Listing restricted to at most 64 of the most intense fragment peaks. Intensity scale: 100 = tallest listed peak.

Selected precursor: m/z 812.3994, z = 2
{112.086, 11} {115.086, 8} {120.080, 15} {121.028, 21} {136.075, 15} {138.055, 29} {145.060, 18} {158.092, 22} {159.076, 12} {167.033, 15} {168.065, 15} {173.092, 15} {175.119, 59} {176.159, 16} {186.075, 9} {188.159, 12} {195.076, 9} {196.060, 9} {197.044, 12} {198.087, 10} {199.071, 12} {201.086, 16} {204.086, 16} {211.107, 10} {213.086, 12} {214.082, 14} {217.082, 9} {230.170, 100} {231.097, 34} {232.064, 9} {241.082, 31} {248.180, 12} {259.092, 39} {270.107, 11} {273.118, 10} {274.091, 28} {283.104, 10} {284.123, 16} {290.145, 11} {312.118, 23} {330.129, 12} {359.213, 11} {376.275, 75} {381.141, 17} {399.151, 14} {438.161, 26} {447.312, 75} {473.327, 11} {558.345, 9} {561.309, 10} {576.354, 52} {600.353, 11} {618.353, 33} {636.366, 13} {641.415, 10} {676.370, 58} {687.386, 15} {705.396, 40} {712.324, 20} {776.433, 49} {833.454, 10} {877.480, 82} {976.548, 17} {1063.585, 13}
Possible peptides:
#1 EEASGSSVTAEEAK[+229.1629] [almost certain]
Elemental formula: C63[13C]4H111N16[15N]O29; Theoretical neutral mass: 1622.7838 Da; Bond coverage: 10 of 13; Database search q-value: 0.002
Marked peaks:
376.275 y1
447.312 y2
576.354 y3
705.396 y4
776.433 y5
877.480 y6
976.548 y7
1063.585 y8
259.092 b2
330.129 b3
558.345 y3-H2O
687.386 y4-H2O
241.082 b2-H2O
312.118 b3-H2O
399.151 b4-H2O
231.097 a2
145.060 internal-SG
159.076 internal-AS
173.092 internal-TA
201.086 internal-EA
230.170 tag ion

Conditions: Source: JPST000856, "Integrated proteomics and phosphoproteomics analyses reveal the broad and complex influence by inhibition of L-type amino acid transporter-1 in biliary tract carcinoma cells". The sample was sourced from Homo sapiens. Proteolysis was carried out with trypsin. Spectra from Q Exactive.